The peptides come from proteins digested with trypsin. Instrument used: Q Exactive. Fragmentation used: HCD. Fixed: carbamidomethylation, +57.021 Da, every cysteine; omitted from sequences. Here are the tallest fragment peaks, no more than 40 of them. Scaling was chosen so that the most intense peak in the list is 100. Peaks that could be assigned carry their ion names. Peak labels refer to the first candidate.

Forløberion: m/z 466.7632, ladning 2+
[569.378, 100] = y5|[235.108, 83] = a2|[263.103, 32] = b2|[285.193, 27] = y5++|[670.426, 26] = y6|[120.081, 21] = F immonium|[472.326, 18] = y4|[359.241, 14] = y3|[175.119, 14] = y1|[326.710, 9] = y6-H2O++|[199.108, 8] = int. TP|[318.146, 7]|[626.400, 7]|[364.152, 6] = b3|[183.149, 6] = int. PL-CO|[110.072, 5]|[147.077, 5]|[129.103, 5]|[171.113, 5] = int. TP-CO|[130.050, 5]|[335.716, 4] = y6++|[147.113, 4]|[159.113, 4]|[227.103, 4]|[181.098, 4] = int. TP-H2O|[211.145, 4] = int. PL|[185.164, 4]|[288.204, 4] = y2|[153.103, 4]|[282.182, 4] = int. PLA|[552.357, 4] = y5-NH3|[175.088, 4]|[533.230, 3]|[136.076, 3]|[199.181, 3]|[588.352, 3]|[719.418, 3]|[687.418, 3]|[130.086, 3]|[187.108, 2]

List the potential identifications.
DFTPLALR
Conf.: 99%

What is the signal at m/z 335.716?
The peak at m/z 335.716 is assigned to y6++, which represents the last 6 residues (TPLALR), charge 2+.